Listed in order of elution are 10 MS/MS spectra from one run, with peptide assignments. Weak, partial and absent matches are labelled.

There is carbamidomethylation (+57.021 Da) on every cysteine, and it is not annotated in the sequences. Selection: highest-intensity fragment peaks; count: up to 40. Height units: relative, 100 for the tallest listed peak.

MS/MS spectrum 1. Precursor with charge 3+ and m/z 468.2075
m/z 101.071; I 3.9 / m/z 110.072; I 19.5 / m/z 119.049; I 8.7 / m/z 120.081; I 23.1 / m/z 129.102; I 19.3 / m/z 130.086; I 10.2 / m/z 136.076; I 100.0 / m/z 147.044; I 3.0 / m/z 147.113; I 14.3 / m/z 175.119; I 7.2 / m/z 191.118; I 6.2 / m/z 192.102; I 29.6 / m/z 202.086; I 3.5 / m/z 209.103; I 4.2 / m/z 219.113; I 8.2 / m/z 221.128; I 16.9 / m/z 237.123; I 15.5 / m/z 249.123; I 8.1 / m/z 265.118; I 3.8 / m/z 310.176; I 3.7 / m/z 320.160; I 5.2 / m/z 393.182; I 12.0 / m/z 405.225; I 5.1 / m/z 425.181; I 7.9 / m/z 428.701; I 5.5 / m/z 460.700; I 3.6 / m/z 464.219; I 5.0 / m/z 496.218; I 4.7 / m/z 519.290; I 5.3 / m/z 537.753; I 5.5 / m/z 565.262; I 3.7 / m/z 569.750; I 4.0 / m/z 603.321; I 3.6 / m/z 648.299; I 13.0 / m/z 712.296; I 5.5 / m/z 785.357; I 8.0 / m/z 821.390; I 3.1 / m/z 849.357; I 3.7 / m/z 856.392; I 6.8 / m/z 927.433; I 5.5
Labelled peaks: 136.08 (immonium Y), 120.08 (immonium F), 110.07 (immonium H), 129.10 (y1-H2O), 221.13 (internal TF-CO), 237.12 (a2), 147.11 (y1), 648.30 (y6-CH4SO), 393.18 (y7-CH4SO++), 130.09 (y1-NH3), 219.11 (internal FA), 249.12 (internal TF), 785.36 (y7-CH4SO), 425.18 (y7++), 856.39 (y8-CH4SO), 191.12 (internal FA-CO), 537.75 (y10-CH4SO++), 927.43 (y9-CH4SO), 712.30 (y6), 428.70 (y8-CH4SO++), 320.16 (internal TFA), 464.22 (y9-CH4SO++), 496.22 (y9++), 209.10 (internal AH), 569.75 (y10++), 265.12 (b2), 849.36 (y7), 565.26 (y5), 310.18 (y2), 460.70 (y8++)
Top candidate: YTFAAHM[Oxidation]D[Dehydrated]GTYK, favoured, 75%; or YTFAAHM[Oxidation]DGT[Dehydrated]YK, outside chance, 10%

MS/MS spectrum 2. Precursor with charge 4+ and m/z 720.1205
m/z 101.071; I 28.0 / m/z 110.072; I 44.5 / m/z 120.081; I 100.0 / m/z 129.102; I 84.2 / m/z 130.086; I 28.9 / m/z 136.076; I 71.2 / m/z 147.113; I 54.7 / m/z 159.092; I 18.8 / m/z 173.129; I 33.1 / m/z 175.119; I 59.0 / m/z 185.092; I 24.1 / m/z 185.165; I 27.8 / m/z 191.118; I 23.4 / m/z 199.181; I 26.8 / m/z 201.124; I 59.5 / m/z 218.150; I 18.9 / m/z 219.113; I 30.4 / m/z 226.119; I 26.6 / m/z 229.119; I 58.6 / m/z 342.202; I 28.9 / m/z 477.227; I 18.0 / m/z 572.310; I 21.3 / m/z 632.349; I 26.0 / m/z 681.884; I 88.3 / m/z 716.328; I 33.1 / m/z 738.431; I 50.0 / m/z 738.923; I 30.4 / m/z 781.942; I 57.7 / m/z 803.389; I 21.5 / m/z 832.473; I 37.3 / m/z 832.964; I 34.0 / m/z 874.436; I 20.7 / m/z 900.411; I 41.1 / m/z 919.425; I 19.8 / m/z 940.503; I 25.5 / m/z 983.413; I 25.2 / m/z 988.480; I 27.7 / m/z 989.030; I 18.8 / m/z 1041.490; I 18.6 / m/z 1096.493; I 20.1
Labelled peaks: 681.88 (y12++), 175.12 (y1), 781.94 (y14++), 738.43 (y13++), 110.07 (immonium H), 900.41 (b8), 832.47 (y15++), 716.33 (b6), 342.20 (internal LVE), 101.07 (immonium Q), 632.35 (y11++), 940.50 (y17++), 989.03 (y18++)
Top candidate: LPQTM[Oxidation]EPSPSETSLVERPQVGSVVHR isolated at M+1, probable, 90%
Order taken from the database: L1-E6, P7-S8, S10-E11, E16-H25

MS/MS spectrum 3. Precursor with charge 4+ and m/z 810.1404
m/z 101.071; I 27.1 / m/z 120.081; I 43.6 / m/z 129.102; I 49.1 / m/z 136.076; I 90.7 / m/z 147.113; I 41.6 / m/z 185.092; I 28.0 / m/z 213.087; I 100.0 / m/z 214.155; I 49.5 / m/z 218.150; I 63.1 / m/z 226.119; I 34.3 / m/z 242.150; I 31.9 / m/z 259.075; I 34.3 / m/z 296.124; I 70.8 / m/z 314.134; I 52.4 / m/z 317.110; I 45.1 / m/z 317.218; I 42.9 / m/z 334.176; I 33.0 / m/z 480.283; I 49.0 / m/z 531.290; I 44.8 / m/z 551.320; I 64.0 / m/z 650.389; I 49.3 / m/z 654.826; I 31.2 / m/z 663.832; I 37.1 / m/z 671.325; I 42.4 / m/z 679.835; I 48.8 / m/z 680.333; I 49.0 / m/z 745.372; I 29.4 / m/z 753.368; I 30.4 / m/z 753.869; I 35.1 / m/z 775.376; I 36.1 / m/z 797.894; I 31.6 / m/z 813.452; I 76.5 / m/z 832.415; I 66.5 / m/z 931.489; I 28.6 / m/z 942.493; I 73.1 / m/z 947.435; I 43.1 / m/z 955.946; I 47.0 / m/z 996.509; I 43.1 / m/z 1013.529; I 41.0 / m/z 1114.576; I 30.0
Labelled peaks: 213.09 (internal DP), 136.08 (immonium Y), 813.45 (y7), 942.49 (y8), 296.12 (internal PDT-H2O), 551.32 (y5), 218.15 (y2), 314.13 (internal PDT), 214.16 (a2), 650.39 (y6), 129.10 (y1-H2O), 680.33 (b12-NH3++), 480.28 (y4), 679.84 (b12-H2O++), 955.95 (b18++), 317.11 (internal SGGD), 120.08 (immonium F), 947.44 (b18-NH3++), 996.51 (y9-NH3), 317.22 (y3), 147.11 (y1), 1013.53 (y9), 663.83 (y12++), 753.87 (b13-NH3++), 334.18 (internal YVA), 242.15 (b2), 797.89 (b14++), 654.83 (y12-H2O++), 753.37 (b13-H2O++), 1114.58 (y10), 185.09 (internal DP-CO), 101.07 (a1)
Top candidate: QIIANHHM[Oxidation]QSISFASGGDPDTAEYVAYVAK isolated at M+1, probable, 90%
Order taken from the database: Q1-I2, I3-A14, S15-D18, P19-D20

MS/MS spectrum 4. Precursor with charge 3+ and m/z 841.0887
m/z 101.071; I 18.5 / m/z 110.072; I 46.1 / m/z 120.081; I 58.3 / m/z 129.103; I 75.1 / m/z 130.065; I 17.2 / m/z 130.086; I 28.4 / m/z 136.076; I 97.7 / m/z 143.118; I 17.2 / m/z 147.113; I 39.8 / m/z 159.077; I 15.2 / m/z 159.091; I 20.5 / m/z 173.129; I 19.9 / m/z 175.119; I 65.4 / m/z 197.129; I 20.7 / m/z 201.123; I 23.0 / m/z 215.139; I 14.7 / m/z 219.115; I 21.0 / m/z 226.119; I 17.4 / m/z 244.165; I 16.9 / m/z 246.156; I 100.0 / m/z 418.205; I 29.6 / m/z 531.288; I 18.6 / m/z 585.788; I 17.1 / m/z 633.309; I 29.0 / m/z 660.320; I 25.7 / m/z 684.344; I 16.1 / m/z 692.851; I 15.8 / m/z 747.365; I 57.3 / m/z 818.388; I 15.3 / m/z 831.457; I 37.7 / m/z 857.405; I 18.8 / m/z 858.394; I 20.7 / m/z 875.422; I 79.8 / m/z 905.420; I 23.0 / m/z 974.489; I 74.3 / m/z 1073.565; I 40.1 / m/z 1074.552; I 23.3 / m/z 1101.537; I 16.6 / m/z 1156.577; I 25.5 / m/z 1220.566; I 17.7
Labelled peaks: 246.16 (y2), 875.42 (y8), 974.49 (y9), 175.12 (y1), 747.37 (y7), 110.07 (immonium H), 1073.57 (y10), 418.21 (y4), 633.31 (b6), 201.12 (internal SI), 905.42 (b9), 858.39 (y8-NH3), 197.13 (internal PV), 173.13 (internal SI-CO), 857.41 (y8-H2O), 531.29 (y5), 101.07 (immonium Q), 226.12 (b2-NH3), 585.79 (b12-H2O++), 1101.54 (b11), 818.39 (b8)
Top candidate: KNGN[Ammonia-loss]HVANSPVSIM[Oxidation]VVQSEIGDAR, uncertain, 45%; or KN[Ammonia-loss]GNHVANSPVSIM[Oxidation]VVQSEIGDAR, outside chance, 15%; or KNGNHVAN[Ammonia-loss]SPVSIM[Oxidation]VVQSEIGDAR, outside chance, 10%

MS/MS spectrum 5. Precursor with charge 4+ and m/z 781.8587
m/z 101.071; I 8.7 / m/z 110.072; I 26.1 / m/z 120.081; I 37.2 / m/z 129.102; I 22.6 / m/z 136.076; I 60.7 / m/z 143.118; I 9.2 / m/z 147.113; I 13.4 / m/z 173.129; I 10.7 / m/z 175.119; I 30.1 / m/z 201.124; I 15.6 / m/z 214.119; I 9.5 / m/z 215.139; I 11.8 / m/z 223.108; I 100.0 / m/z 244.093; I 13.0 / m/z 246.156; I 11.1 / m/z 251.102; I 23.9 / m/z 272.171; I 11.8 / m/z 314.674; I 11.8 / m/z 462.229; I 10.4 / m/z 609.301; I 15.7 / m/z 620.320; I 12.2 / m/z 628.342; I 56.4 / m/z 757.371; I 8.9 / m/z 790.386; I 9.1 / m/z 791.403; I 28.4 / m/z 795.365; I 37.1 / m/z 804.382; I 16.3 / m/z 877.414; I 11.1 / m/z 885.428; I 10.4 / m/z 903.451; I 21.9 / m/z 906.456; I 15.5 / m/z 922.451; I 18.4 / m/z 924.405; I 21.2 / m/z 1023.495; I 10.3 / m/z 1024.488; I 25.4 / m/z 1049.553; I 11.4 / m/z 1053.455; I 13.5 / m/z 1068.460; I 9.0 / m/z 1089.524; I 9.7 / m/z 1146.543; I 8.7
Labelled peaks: 223.11 (a2), 136.08 (immonium Y), 120.08 (immonium F), 175.12 (y1), 110.07 (immonium H), 251.10 (b2), 903.45 (y15++), 201.12 (internal LS), 244.09 (internal DQ), 620.32 (y5), 215.14 (internal TL), 272.17 (y2), 173.13 (internal LS-CO), 885.43 (y7), 757.37 (y6), 101.07 (immonium Q)
Top candidate: SYADQSTLHAEDPLSITFM[Oxidation]DQHNFSPR isolated at M+1, probable, 90%
Order taken from the database: S1-Y2, A3-D12, P13-D20, N23-S25

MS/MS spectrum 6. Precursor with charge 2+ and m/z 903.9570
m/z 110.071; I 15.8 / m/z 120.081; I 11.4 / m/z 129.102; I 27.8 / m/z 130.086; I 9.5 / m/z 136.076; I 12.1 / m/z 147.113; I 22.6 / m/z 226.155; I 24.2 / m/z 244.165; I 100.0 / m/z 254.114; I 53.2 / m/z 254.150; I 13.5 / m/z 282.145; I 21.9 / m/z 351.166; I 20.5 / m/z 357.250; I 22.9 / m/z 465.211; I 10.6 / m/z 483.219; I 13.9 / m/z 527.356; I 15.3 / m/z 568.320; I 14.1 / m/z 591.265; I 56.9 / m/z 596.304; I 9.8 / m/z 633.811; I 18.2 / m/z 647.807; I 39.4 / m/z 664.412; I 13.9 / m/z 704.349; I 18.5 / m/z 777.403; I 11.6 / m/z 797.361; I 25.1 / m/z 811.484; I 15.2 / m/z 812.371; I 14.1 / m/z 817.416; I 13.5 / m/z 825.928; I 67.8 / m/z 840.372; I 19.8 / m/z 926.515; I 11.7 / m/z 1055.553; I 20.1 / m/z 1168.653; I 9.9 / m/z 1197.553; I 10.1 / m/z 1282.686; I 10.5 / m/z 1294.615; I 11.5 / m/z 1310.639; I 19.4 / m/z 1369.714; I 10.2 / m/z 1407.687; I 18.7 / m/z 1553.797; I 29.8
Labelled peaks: 244.17 (y2), 825.93 (y15++), 254.11 (b3), 1553.80 (y14), 129.10 (y1-H2O), 226.16 (y2-H2O), 357.25 (y3), 147.11 (y1), 282.15 (internal PPS), 351.17 (b4), 1055.55 (y9), 110.07 (immonium H), 527.36 (y5), 811.48 (y7), 664.41 (y6), 483.22 (internal PPSSN), 817.42 (y15-NH3++), 926.52 (y8), 777.40 (y14++), 120.08 (immonium F), 1282.69 (y11), 1369.71 (y12), 596.30 (internal PPSSNI), 130.09 (y1-NH3)
Top candidate: [Formyl]-GAPPSSNIEDFHGLLPK, probable, 90%
Order taken from the database: G1-A2, N7-I8, G13-L14

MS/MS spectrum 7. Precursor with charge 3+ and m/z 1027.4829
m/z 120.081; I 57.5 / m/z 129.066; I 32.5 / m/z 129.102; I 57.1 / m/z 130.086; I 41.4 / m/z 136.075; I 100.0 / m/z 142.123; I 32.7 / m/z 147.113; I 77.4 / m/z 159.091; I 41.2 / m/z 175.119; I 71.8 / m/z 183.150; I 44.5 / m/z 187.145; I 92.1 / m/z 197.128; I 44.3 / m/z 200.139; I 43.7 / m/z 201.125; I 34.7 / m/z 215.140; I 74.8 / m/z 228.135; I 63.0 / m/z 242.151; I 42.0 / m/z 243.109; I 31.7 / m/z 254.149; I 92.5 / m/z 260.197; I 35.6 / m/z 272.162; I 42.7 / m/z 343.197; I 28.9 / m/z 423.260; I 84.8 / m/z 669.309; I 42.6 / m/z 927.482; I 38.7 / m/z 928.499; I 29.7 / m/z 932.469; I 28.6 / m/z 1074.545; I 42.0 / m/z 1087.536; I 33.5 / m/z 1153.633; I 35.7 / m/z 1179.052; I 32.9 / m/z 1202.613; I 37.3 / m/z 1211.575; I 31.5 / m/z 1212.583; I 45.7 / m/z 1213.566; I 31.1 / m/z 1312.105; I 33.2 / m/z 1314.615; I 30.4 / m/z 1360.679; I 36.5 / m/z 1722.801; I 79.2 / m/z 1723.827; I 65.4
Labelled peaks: 136.08 (immonium Y), 254.15 (b3-H2O), 187.15 (a2), 423.26 (y3), 147.11 (y1), 215.14 (b2), 228.14 (internal NI), 120.08 (immonium F), 129.10 (y1-H2O), 197.13 (b2-H2O), 200.14 (internal NI-CO), 272.16 (b3), 242.15 (internal IQ), 1074.55 (y8), 130.09 (y1-NH3), 927.48 (y7), 1202.61 (y9), 260.20 (y2), 129.07 (internal GA), 243.11 (internal GAN), 343.20 (b4)
Top candidate: LTGANSDM[Oxidation]EEEERGDLIQFYNNIYIK isolated at M+2, favoured, 65%; or LTGAN[Deamidated]SDM[Oxidation]EEEERGDLIQFYNNIYIK isolated at M+1, outside chance, 20%

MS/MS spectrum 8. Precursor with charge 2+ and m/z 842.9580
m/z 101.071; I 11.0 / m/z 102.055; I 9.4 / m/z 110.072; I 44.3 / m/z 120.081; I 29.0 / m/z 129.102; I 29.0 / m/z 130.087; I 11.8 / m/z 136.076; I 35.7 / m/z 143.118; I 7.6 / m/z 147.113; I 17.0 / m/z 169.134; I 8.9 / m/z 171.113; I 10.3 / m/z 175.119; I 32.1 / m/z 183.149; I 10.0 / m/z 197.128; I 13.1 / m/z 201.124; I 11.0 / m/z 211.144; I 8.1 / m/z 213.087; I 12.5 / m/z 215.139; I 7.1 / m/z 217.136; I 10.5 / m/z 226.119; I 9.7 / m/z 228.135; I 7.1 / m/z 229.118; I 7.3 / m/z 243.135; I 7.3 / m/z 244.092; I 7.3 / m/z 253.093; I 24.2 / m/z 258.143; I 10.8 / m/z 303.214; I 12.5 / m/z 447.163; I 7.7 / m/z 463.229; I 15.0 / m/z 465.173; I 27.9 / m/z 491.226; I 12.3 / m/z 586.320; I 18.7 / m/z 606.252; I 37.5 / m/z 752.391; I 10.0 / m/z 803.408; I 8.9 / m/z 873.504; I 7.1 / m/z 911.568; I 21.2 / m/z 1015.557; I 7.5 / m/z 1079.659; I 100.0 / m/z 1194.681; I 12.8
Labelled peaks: none
Top candidate: unassigned

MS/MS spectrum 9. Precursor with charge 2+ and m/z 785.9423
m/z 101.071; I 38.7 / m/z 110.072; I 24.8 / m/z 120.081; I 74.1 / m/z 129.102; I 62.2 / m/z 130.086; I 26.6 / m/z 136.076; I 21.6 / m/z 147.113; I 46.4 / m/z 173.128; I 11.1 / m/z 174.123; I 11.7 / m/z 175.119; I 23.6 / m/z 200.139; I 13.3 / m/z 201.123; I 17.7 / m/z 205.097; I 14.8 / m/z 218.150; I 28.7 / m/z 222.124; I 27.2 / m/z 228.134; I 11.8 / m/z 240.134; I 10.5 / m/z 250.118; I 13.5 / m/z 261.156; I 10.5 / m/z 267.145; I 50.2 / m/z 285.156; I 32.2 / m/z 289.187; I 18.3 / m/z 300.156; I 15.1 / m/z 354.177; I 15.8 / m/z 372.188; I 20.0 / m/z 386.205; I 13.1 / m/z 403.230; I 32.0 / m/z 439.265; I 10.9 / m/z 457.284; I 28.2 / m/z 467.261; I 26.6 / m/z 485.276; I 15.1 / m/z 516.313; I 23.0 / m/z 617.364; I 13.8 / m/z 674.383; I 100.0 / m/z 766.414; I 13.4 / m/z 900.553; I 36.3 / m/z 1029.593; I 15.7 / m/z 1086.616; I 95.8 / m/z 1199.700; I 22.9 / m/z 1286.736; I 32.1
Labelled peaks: 674.38 (y7), 1086.62 (y11), 129.10 (a1), 267.15 (b2-H2O), 147.11 (y1), 101.07 (immonium Q), 900.55 (y9), 285.16 (b2), 1286.74 (y13), 403.23 (y4), 218.15 (y2), 467.26 (b4-H2O), 130.09 (y1-NH3), 516.31 (y5), 1199.70 (y12), 372.19 (b3), 289.19 (y3), 201.12 (y2-NH3), 354.18 (b3-H2O), 1029.59 (y10), 485.28 (b4), 300.16 (internal LGE), 617.36 (y6), 766.41 (b7-H2O), 200.14 (y2-H2O), 386.21 (y4-NH3), 228.13 (internal LN)
Top candidate: [Formyl]-KQSLGELIGTLNAAK, probable, 90%
Order taken from the database: K1-Q2

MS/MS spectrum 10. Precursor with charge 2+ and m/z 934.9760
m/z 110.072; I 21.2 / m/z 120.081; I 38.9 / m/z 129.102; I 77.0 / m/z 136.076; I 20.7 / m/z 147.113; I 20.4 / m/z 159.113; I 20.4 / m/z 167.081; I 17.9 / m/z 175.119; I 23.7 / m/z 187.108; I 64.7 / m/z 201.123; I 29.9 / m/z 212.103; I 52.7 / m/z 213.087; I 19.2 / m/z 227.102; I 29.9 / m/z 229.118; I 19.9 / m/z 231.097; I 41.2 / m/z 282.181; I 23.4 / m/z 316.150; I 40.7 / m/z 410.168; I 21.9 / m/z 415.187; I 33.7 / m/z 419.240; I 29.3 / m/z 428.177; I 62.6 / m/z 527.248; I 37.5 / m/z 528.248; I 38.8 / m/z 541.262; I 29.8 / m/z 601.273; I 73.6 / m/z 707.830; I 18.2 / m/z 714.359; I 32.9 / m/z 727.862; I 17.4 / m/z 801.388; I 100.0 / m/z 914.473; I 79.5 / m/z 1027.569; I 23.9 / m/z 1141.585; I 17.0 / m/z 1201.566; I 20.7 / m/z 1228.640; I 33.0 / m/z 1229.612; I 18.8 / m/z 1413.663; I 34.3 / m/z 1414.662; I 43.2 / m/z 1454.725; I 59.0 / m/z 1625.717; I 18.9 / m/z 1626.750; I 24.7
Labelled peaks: 801.39 (y7), 914.47 (y8), 129.10 (y1-H2O), 601.27 (y5), 187.11 (b2), 428.18 (internal PESN), 1454.73 (b13), 316.15 (internal SID), 415.19 (y4), 1228.64 (y11), 714.36 (y6), 201.12 (internal SI), 227.10 (internal PE), 541.26 (internal PESNI), 1027.57 (y9), 282.18 (b3-H2O), 147.11 (y1), 159.11 (a2), 229.12 (internal ID), 213.09 (internal DP), 727.86 (y13++), 1141.59 (y10)
Top candidate: VSIDPESNIISIWNN[Ammonia-loss]GK, outside chance, 35%; or VSIDPESNIISIWN[Ammonia-loss]NGK, outside chance, 35%

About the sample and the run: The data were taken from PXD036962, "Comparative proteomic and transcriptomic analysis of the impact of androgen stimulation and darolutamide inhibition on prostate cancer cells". The sample analysed here came from Homo sapiens. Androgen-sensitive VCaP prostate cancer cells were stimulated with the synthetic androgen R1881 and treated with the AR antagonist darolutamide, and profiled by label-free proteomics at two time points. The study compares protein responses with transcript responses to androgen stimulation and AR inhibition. Conditions of this sample: strain: VCaP; material: prostate cancer cell line. Proteins were digested with trypsin. Acquisition details: instrument Q Exactive Plus, fragmentation HCD.